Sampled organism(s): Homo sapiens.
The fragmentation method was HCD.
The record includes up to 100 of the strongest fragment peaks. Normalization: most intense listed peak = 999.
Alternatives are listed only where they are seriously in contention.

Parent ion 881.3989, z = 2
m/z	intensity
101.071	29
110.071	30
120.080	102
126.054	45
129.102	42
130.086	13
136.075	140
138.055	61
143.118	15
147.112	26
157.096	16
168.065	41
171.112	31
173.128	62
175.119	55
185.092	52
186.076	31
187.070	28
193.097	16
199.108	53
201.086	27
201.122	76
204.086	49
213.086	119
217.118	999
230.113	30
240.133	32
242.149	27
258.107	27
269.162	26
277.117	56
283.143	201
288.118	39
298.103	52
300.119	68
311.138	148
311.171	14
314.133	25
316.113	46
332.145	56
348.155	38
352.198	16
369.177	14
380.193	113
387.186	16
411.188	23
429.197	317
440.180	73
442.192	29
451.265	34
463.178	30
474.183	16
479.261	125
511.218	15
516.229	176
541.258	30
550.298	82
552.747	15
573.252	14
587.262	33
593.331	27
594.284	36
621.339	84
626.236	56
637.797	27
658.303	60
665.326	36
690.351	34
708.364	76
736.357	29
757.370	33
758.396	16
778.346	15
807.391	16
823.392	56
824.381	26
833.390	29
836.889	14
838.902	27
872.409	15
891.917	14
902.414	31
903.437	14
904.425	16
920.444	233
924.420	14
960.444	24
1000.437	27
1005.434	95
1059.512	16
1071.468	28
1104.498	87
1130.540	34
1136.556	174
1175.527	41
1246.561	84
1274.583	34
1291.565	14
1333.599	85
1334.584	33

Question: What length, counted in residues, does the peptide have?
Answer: Residue count: 17.

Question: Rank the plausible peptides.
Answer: YFEADPPGQVAASPDPT
Estimated confidence: 99%

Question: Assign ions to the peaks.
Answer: 217.118: y2, 332.145: y3, 429.197: y4, 516.229: y5, 587.262: y6, 658.303: y7, 757.370: y8, 1136.556: y12, 311.138: b2, 440.180: b3, 511.218: b4, 1005.434: b9, 1104.498: b10, 1175.527: b11, 1246.561: b12, 1333.599: b13, 199.108: y2-H2O, 314.133: y3-H2O, 411.188: y4-H2O, 283.143: a2, 143.118: internal VA-CO, 157.096: internal SP-CO, 171.112: internal VA, 185.092: internal SP, 187.070: internal AD, 201.086: internal EA, 213.086: internal DP, 230.113: internal AAS, 242.149: internal VAA, 277.117: internal FE, 298.103: internal EAD-H2O, 300.119: internal SPD, 316.113: internal EAD, 348.155: internal FEA, 380.193: internal PPGQ, 463.178: internal FEAD, 479.261: internal PPGQV, 550.298: internal PPGQVA, 101.071: Imm-Q, 120.080: Imm-F, 136.075: Imm-Y

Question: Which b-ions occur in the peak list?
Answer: b2, b3, b4, b9, b10, b11, b12 and b13.

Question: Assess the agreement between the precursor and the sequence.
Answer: The computed m/z is 881.4019; the error is therefore -3.5 ppm.

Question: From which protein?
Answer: 5-hydroxymethyl-dUMP N-hydrolase (DNPH1, O43598), residues 157 to 173.

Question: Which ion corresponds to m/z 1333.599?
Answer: The identity of the m/z 1333.599 peak is b13: the first 13 residues (YFEADPPGQVAAS), charge 1+.